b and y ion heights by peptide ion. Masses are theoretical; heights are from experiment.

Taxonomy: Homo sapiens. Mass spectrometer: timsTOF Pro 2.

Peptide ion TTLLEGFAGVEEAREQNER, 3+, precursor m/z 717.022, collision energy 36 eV
304.162 40 y2
316.187 50 b3
675.306 45 y5
767.866 42 y13^2+
796.377 56 y14^2+
833.440 6 b8
860.898 73 y15^2+
917.440 100 y16^2+
973.982 20 y17^2+
1160.529 19 y9

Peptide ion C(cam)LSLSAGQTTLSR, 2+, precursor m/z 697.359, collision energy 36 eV
274.122 77 b2
361.154 61 b3
375.235 33 y3
474.238 8 b4
476.283 38 y4
561.270 18 b5
577.330 36 y5
705.389 60 y6
762.410 41 y7
833.448 100 y8
918.435 26 b9
920.480 28 y9
1033.564 15 y10
1120.596 57 y11
1233.680 67 y12

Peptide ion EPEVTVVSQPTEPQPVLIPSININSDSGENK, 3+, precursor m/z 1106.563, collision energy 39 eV
356.145 65 b3
455.214 29 b4
534.252 93 y5
539.244 35 y10^2+
655.330 60 b6
687.828 100 y13^2+
744.370 53 y14^2+
754.398 51 b7
850.354 55 y8
898.973 80 y17^2+
963.438 33 y9
969.489 38 b9
1011.529 70 y19^2+
1077.481 85 y10
1175.100 76 y22^2+
1277.597 40 y12
1282.646 38 y24^2+
1296.632 47 b12
1374.650 24 y13
1487.734 42 y14
1521.743 10 b14

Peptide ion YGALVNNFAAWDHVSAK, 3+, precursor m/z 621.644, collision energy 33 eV
221.092 61 b2
292.129 76 b3
305.182 88 y3
404.250 75 y4
405.213 87 b4
421.711 64 y7^2+
457.230 62 y8^2+
492.749 27 y9^2+
504.282 44 b5
541.309 94 y5
618.325 71 b6
656.336 39 y6
680.326 39 y12^2+
729.860 52 y13^2+
732.367 42 b7
786.402 51 y14^2+
823.392 100 b15^2+
842.416 58 y7
913.453 98 y8
984.490 54 y9
1131.558 35 y10
1245.601 46 y11
1359.644 34 y12
1458.712 32 y13